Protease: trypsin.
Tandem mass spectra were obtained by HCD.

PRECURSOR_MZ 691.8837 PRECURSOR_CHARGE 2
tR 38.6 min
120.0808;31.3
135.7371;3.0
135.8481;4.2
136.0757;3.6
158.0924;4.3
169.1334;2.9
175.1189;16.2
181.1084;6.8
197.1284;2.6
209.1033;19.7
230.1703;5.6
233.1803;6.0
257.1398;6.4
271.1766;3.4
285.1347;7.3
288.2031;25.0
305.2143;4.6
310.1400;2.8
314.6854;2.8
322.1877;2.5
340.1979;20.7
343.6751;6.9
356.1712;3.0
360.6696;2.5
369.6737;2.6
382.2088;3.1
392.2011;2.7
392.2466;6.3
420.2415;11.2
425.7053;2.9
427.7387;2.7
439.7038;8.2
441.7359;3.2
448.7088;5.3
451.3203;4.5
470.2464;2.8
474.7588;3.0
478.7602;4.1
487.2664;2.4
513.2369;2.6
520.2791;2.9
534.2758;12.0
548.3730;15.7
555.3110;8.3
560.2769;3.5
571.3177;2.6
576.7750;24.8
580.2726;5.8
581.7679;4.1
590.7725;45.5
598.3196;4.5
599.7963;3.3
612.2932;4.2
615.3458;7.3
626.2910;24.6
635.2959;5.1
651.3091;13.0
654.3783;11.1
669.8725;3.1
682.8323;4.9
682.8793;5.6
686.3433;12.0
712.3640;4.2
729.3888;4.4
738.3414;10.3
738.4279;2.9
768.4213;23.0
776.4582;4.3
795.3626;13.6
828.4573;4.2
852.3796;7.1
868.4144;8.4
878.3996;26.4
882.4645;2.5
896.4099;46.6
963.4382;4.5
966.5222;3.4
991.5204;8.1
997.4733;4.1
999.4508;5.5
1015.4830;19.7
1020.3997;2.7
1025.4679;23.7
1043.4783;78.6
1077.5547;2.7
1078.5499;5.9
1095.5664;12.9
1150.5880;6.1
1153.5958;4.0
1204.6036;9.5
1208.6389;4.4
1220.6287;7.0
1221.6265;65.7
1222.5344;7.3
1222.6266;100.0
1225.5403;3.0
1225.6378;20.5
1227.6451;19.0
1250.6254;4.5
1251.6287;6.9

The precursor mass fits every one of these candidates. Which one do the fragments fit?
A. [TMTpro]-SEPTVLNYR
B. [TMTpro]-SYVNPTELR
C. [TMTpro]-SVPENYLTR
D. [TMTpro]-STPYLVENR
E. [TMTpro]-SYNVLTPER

B; [TMTpro]-SYVNPTELR.

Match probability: 99%
Assignments: 175.12 y(1), 288.20 y(2), 615.35 y(5), 729.39 y(6), 828.46 y(7), 991.52 y(8), 392.25 b(1), 555.31 b(2), 654.38 b(3), 768.42 b(4), 966.52 b(6), 1095.57 b(7), 1208.64 b(8), 158.09 y(1)-NH3, 271.18 y(2)-NH3, 598.32 y(5)-NH3, 712.36 y(6)-NH3, 1077.55 b(7)-H2O, 682.88 precursor-H2O(2+), 136.08 Y immonium, 305.21 cleaved tag